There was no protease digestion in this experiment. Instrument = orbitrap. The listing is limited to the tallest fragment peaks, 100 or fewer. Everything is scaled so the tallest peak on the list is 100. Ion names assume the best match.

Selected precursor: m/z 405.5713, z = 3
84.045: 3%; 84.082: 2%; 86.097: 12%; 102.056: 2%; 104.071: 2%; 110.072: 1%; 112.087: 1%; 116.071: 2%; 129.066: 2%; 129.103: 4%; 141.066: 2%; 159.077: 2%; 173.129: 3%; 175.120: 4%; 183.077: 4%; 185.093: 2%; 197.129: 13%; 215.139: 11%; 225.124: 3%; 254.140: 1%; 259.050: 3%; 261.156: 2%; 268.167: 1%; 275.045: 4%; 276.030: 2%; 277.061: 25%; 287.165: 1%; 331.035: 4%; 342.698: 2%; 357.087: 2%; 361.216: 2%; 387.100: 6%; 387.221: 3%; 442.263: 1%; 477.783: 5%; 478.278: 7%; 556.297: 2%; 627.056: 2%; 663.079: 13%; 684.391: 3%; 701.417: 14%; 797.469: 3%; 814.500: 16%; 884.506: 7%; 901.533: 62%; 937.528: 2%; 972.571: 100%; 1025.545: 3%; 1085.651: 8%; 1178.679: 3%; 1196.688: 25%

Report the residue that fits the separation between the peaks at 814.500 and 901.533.
Observed difference: 87.033. Matching residue: serine (S). Residue mass: 87.032.

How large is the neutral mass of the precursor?
The calculation (m/z − 1.00728) × 3 returns 1213.692 Da.

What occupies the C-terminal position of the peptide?
Arginine (R)

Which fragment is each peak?
175.12 y1 +R, 287.17 y4²⁺ +NRQ, 701.42 y5 +K, 814.50 y6 +I, 901.53 y7 +S, 972.57 y8 +A, 1085.65 y9 +L, 556.30 y4-NH3, 684.39 y5-NH3, 342.70 y5-NH3²⁺, 797.47 y6-NH3, 884.51 y7-NH3, 442.26 y7-H2O²⁺, 477.78 y8-H2O²⁺, 478.28 y8-NH3²⁺, 225.12 b2-H2O, 102.06 a1, 215.14 a2, 141.07 internal AS-H2O, 159.08 internal AS, 84.05 imm(E-H2O), 84.08 imm(K-NH3), 86.10 imm(L/I), 112.09 imm(R-NH3)

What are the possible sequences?
ELASIKNRQR
Conf.: very high, 99%
Lower-ranked matches: -

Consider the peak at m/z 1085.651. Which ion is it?
The ion y9 accounts for m/z 1085.651: the last 9 residues (LASIKNRQR), charge 1+.